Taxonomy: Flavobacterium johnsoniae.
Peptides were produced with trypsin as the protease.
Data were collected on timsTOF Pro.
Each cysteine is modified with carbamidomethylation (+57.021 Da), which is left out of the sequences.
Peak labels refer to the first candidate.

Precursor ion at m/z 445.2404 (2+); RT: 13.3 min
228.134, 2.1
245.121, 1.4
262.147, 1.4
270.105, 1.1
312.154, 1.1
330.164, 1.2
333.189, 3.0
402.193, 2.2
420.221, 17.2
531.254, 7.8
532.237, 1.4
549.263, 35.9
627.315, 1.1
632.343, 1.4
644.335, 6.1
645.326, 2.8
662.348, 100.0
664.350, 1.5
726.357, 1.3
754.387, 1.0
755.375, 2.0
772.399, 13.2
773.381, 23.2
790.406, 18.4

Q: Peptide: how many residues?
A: Peptide length = 8 residues.

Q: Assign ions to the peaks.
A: b2 at 228.134, internal LES-H2O at 312.154, internal LES at 330.164, y3 at 333.189, y4 at 420.221, y5-H2O at 531.254, y5-NH3 at 532.237, y5 at 549.263, y6-H2O at 644.335, y6-NH3 at 645.326, y6 at 662.348, y7-H2O at 772.399, y7-NH3 at 773.381, y7 at 790.406

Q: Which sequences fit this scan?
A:
1. VQLESASR, 99%

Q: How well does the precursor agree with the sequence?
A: The m/z calculates to 445.2405, so the error is -0.3 ppm.

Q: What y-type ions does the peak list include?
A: y3, y4, y5, y6 and y7.